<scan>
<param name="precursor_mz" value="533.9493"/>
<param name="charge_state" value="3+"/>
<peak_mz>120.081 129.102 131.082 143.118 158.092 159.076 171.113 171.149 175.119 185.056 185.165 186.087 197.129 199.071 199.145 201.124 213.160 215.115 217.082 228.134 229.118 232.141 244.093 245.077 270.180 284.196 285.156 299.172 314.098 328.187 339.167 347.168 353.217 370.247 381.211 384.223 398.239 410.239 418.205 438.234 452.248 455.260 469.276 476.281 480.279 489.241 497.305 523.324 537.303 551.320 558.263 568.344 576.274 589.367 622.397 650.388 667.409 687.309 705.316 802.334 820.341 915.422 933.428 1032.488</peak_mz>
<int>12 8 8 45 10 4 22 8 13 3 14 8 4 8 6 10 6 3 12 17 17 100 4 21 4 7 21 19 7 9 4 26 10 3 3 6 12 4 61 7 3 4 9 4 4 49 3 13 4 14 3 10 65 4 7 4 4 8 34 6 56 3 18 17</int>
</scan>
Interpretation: GLLNAVVIDESAAN[+0.9840]GR, 0.99
Molecular formula: C67H114N20O25; Precursor error: -0.2 ppm; Bonds covered: 14 of 15; Protein: Ornithine aminotransferase (BJF96_g1823, A0A2J8F4Y4); Protein positions: 369-384; Taxon: Verticillium dahliae; Stretches of unproven order: G1-L2
Annotated peaks: [(131.08, "internal-SA-28"), (143.12, "a2"), (158.09, "y1-17"), (159.08, "internal-SA"), (171.11, "b2"), (171.15, "internal-VV-28"), (175.12, "y1"), (185.17, "internal-VI-28"), (186.09, "internal-NA"), (199.07, "internal-ES-18"), (199.15, "internal-VV"), (201.12, "internal-ID-28"), (213.16, "internal-VI"), (215.12, "y2-17"), (217.08, "internal-ES"), (228.13, "internal-LN"), (229.12, "internal-ID"), (232.14, "y2"), (244.09, "internal-AN[+0.9840]G"), (245.08, "internal-DE"), (270.18, "internal-AVV"), (284.20, "b3"), (285.16, "internal-NAV"), (299.17, "internal-LNA"), (328.19, "internal-VID"), (347.17, "y3"), (370.25, "a4"), (381.21, "b4-17"), (384.22, "internal-NAVV"), (398.24, "b4"), (418.21, "y4"), (452.25, "b5-17"), (469.28, "b5"), (489.24, "y5"), (551.32, "b6-17"), (558.26, "y6-18"), (568.34, "b6"), (576.27, "y6"), (650.39, "b7-17"), (667.41, "b7"), (687.31, "y7-18"), (705.32, "y7"), (802.33, "y8-18"), (820.34, "y8"), (915.42, "y9-18"), (933.43, "y9"), (1032.49, "y10")]

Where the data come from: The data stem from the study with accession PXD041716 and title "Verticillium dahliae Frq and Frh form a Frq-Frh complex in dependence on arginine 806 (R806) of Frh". Sample from Verticillium dahliae JR2. Conditions of this sample: strain: JR2; material: mycelium; medium: simulated xylem medium; time: 2 days; extract: GFP pull-down eluate. Protein digestion was performed with trypsin. Data were collected on Q Exactive HF. Where isotope peaks gave a fragment's charge, it was converted to its singly charged m/z.